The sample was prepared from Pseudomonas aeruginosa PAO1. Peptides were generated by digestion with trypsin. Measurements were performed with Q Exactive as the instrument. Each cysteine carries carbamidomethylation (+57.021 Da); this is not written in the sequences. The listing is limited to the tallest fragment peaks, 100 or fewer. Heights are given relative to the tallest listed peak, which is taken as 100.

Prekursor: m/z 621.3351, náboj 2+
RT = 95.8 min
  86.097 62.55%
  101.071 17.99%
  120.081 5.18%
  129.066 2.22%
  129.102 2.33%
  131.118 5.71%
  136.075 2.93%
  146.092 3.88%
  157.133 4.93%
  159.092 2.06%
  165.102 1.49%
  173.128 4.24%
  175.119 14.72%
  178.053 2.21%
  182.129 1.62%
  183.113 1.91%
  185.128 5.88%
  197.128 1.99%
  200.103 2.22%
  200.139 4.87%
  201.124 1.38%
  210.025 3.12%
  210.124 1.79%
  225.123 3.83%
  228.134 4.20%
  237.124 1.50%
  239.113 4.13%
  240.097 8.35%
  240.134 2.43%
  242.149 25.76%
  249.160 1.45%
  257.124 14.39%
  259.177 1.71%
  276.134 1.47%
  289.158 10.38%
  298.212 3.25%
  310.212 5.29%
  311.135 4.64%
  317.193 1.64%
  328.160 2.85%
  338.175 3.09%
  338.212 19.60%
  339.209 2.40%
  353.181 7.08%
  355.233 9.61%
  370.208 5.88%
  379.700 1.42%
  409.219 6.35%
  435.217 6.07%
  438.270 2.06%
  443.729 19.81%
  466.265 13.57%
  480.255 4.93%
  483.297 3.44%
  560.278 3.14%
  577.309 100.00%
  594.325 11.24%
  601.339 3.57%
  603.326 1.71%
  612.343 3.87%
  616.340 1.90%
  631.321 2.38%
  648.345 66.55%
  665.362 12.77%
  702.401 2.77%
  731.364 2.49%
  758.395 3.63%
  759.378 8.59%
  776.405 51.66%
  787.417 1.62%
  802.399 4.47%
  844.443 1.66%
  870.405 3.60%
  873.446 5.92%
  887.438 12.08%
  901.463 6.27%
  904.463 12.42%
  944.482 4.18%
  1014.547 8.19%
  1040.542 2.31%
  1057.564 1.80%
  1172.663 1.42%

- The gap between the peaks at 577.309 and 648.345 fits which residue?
  They sit 71.036 apart, and that matches alanine (A) (residue mass 71.037).

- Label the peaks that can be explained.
  - 175.119: y1 +R
- 409.219: y3 +AY
- 480.255: y4 +A
- 577.309: y5 +P
- 289.158: y5++
- 648.345: y6 +A
- 776.405: y7 +Q
- 904.463: y8 +Q
- 225.123: b2 +(pyro)-QL
- 466.265: b4 +LQ
- 594.325: b5 +Q
- 665.362: b6 +A
- 560.278: y5-NH3
- 631.321: y6-NH3
- 759.378: y7-NH3
- 887.438: y8-NH3
- 197.128: a2
- 310.212: a3
- 438.270: a4
- 200.103: QA internal
- 240.134: APA internal
- 242.149: LQ internal
- 257.124: QQ internal
- 328.160: QQA internal
- 355.233: LLQ internal
- 370.208: LQQ internal
- 86.097: imm(L/I)
- 101.071: imm(Q)
- 136.075: imm(Y)

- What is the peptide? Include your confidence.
  (pyro)-QLLQQAPAAYR
Chance of being right: 0.99
Close rivals: -
Another precursor seems to contribute: ALLAAADALDAAR (2+, m/z 621.35): b2 185.128, b3 298.212, y3 317.193, y6 616.340, y7 731.364, y8 802.399, y9 873.446, y10 944.482, y11 1057.564